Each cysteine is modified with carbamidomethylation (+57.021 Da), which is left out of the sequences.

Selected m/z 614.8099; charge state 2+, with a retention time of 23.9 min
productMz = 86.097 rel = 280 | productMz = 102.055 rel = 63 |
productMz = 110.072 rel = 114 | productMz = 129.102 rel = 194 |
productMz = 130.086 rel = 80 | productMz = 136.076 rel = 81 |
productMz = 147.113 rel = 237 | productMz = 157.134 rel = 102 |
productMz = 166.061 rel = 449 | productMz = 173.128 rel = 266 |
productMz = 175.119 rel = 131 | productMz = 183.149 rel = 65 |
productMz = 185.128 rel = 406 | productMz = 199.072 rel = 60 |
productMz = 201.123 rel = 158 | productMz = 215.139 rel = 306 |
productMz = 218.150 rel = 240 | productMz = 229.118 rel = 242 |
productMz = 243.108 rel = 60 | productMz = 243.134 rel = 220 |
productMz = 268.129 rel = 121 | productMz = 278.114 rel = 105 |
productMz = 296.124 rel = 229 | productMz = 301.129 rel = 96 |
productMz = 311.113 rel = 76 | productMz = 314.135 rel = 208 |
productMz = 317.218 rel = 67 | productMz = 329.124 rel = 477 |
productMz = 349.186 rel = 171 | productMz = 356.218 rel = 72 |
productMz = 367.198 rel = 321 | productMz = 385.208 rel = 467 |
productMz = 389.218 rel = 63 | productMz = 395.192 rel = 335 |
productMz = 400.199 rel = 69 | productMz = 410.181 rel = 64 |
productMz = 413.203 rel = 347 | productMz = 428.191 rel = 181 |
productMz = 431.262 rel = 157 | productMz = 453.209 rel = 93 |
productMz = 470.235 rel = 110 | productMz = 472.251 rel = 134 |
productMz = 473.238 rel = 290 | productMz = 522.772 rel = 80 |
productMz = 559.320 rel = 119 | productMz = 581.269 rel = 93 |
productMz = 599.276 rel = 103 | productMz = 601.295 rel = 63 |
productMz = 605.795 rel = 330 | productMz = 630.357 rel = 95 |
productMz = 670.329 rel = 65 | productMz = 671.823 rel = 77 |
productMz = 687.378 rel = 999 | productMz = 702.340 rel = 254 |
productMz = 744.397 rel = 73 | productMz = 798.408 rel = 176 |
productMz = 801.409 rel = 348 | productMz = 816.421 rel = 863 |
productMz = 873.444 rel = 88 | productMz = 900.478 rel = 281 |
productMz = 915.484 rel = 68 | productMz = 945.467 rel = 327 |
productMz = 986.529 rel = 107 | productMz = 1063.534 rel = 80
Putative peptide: [Gln->pyro-Glu]-QTTVEGAQNVAK (confidence 0.99)
Chemical formula: C51H85N15O20 | Mass error: -3.5 ppm | Protein match: Uncharacterized protein (PSYICH_LOCUS7382, A0A9P0GE83) | Species: Psylliodes chrysocephalus | Residues the ladder does not order: Q1-T3
Fragment matches:
productMz = 86.097 rel = 280 ion = ? | productMz = 102.055 rel = 63 ion = Imm-E |
productMz = 110.072 rel = 114 ion = ? | productMz = 129.102 rel = 194 ion = y1-18 |
productMz = 130.086 rel = 80 ion = y1-17 | productMz = 136.076 rel = 81 ion = ? |
productMz = 147.113 rel = 237 ion = y1 | productMz = 157.134 rel = 102 ion = ? |
productMz = 166.061 rel = 449 ion = ? | productMz = 173.128 rel = 266 ion = ? |
productMz = 175.119 rel = 131 ion = ? | productMz = 183.149 rel = 65 ion = ? |
productMz = 185.128 rel = 406 ion = ? | productMz = 199.072 rel = 60 ion = ? |
productMz = 201.123 rel = 158 ion = y2-17 | productMz = 215.139 rel = 306 ion = ? |
productMz = 218.150 rel = 240 ion = y2 | productMz = 229.118 rel = 242 ion = ? |
productMz = 243.108 rel = 60 ion = ? | productMz = 243.134 rel = 220 ion = ? |
productMz = 268.129 rel = 121 ion = ? | productMz = 278.114 rel = 105 ion = ? |
productMz = 296.124 rel = 229 ion = b3-18 | productMz = 301.129 rel = 96 ion = ? |
productMz = 311.113 rel = 76 ion = ? | productMz = 314.135 rel = 208 ion = b3 |
productMz = 317.218 rel = 67 ion = y3 | productMz = 329.124 rel = 477 ion = ? |
productMz = 349.186 rel = 171 ion = ? | productMz = 356.218 rel = 72 ion = ? |
productMz = 367.198 rel = 321 ion = ? | productMz = 385.208 rel = 467 ion = a4 |
productMz = 389.218 rel = 63 ion = ? | productMz = 395.192 rel = 335 ion = b4-18 |
productMz = 400.199 rel = 69 ion = y8-17^2 | productMz = 410.181 rel = 64 ion = ? |
productMz = 413.203 rel = 347 ion = b4 | productMz = 428.191 rel = 181 ion = ? |
productMz = 431.262 rel = 157 ion = y4 | productMz = 453.209 rel = 93 ion = ? |
productMz = 470.235 rel = 110 ion = ? | productMz = 472.251 rel = 134 ion = ? |
productMz = 473.238 rel = 290 ion = ? | productMz = 522.772 rel = 80 ion = ? |
productMz = 559.320 rel = 119 ion = y5 | productMz = 581.269 rel = 93 ion = ? |
productMz = 599.276 rel = 103 ion = ? | productMz = 601.295 rel = 63 ion = ? |
productMz = 605.795 rel = 330 ion = ? | productMz = 630.357 rel = 95 ion = y6 |
productMz = 670.329 rel = 65 ion = ? | productMz = 671.823 rel = 77 ion = ? |
productMz = 687.378 rel = 999 ion = y7 | productMz = 702.340 rel = 254 ion = ? |
productMz = 744.397 rel = 73 ion = ? | productMz = 798.408 rel = 176 ion = y8-18 |
productMz = 801.409 rel = 348 ion = ? | productMz = 816.421 rel = 863 ion = y8 |
productMz = 873.444 rel = 88 ion = ? | productMz = 900.478 rel = 281 ion = ? |
productMz = 915.484 rel = 68 ion = y9 | productMz = 945.467 rel = 327 ion = ? |
productMz = 986.529 rel = 107 ion = ? | productMz = 1063.534 rel = 80 ion = ?

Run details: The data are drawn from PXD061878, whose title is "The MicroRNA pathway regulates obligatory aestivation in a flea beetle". The specimen is from Psylliodes chrysocephalus. Experimental condition: material: whole body, adult females (pool of 4). Cleavage enzyme: trypsin. Note that the data were acquired on Q Exactive with HCD fragmentation.